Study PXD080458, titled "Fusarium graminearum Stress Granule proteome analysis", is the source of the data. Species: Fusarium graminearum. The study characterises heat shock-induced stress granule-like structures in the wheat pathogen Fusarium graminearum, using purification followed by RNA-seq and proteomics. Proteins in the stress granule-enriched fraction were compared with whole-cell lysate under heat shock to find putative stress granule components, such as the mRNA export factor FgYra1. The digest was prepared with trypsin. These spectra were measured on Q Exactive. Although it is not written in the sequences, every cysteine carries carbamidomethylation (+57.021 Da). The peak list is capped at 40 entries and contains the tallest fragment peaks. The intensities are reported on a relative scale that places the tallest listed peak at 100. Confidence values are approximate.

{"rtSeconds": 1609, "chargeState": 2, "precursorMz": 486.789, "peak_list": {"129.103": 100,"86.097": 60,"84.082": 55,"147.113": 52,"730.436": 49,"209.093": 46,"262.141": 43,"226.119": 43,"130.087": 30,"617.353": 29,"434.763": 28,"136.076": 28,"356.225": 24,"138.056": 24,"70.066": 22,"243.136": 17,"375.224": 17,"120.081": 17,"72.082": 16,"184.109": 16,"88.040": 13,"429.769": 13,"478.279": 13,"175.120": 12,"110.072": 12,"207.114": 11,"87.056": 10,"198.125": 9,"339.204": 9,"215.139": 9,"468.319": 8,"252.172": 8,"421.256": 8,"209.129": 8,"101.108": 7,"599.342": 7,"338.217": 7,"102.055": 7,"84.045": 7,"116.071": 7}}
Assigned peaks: y1 +K (147.113); y2 +D (262.141); y3 +L (375.224); y5 +EI (617.353); y6 +I (730.436); y7++ +K (429.769); b3 +NKI (356.225); b4++ +E (243.136); y1-H2O (129.103); y1-NH3 (130.087); y5-H2O (599.342); y7-NH3++ (421.256); b2-NH3 (226.119); b3-H2O (338.217); b3-NH3 (339.204); a1 (87.056); precursor-NH3++ (478.279); imm. E-H2O (84.045); imm. K-NH3 (84.082); imm. L/I (86.097); imm. D (88.040); imm. K (101.108); imm. E (102.055)
Best hit: NKIEILDK
Match confidence: 99%
Other contenders: -
Formula: C43H77N11O14; Calculated monoisotopic mass: 971.5651 Da; Share of listed intensity explained: 69%; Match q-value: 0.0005; Protein's organism: Gibberella zeae; Order not shown by the fragments: none